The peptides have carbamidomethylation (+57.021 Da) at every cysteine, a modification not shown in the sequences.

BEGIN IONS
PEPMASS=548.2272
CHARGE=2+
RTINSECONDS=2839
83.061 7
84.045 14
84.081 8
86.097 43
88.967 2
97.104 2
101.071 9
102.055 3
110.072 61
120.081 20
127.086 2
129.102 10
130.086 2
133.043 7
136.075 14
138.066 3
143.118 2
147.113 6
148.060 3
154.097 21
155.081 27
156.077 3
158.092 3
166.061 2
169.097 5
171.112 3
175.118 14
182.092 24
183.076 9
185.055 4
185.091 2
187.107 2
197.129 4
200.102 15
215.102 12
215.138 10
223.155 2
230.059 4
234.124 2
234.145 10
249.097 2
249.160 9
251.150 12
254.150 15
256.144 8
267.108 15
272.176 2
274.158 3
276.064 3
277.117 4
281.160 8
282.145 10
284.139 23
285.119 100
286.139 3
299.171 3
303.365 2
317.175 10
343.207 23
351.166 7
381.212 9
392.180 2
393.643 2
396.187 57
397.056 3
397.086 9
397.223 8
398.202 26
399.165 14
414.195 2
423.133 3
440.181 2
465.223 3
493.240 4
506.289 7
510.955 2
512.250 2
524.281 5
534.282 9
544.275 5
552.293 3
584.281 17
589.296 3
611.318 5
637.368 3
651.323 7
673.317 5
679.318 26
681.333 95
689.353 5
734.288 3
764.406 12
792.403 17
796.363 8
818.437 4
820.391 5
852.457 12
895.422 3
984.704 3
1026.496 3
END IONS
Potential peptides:
1. CDFEYFSK - 0.90
Mods: only the fixed ones; Molecular formula: C50H66N10O16S; Calculated monoisotopic mass: 1094.4379 Da; Precursor mass error: +1.8 ppm; Matched intensity: 11%; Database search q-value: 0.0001; Protein match: Uncharacterized protein (A0A3Q0KS42); Protein's organism: Schistosoma mansoni; Precursor neutral mass: 1094.440 Da; Residues the ladder does not order: C1-D2
Ions assigned: 147.113 -> y1, 234.145 -> y2, 381.212 -> y3, 544.275 -> y4, 673.317 -> y5, 820.391 -> y6, 276.064 -> b2, 423.133 -> b3, 129.102 -> y1-H2O, 130.086 -> y1-NH3, 133.043 -> a1, 84.045 -> imm(E-H2O), 84.081 -> imm(K-NH3), 102.055 -> imm(E), 120.081 -> imm(F), 136.075 -> imm(Y)
Probably co-isolated: QAVDPWIHE (2+), giving 148.060 -> y1, 200.102 -> b2, 285.119 -> y2, 299.171 -> b3, 398.202 -> y3, 414.195 -> b4, 584.281 -> y4, 681.333 -> y5, 796.363 -> y6

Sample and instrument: The origin of the sample is Schistosoma mansoni. Experimental condition: material: esophageal fragment of adult worm; time: adult, 45 days after mouse infection. Digested with trypsin. Instrument used: Q Exactive HF.